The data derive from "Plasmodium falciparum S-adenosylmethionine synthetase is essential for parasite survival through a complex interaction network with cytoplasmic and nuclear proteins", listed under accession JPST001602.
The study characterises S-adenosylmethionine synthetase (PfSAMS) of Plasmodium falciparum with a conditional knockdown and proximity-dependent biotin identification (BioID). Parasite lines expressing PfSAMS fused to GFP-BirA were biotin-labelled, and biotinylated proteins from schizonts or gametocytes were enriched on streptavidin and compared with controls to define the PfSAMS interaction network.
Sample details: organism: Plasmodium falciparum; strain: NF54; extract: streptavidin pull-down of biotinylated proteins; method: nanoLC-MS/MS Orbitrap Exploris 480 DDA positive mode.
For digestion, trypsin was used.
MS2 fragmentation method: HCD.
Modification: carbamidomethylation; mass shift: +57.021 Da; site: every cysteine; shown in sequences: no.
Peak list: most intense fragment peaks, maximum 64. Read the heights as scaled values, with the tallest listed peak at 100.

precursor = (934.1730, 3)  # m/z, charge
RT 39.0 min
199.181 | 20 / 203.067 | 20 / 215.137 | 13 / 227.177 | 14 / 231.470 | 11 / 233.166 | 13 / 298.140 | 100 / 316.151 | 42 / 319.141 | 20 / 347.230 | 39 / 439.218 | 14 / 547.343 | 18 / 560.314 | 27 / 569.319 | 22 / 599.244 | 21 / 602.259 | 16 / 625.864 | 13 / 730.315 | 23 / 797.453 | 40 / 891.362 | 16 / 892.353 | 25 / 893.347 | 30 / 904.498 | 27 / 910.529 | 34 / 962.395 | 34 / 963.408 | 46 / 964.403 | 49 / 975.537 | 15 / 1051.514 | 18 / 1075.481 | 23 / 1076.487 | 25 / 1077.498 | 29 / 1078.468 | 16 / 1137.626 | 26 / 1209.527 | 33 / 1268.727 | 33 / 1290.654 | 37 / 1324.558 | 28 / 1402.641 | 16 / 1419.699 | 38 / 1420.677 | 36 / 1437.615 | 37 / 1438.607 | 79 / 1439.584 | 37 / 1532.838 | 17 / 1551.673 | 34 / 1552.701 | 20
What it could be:
- KNVIDQVIGSTLIESNNADEITVTVK, probability 90%
Mods: none | Formula: C120H206N32O44 | Theoretical neutral mass: 2799.4866 Da | Precursor error: +3.8 ppm | Backbone bonds with an ion: 9 of 25 | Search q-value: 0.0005 | Precursor neutral mass: 2799.497 Da | Order not fixed by the main ion series: K1-V7, G9-L12, S15-N17, D19-I21, T22-V23, T24-K26
Ion assignments: {"b7": 797.453, "y3": 347.230, "y13": 1419.699, "y12": 1290.654, "b8": 910.529, "b12": 1268.727, "y8": 904.498, "b11-H2O": 1137.626, "b11-H2O²⁺": 569.319, "y5": 547.343, "y9": 975.537, "b12-H2O²⁺": 625.864, "y4-NH3²⁺": 215.137}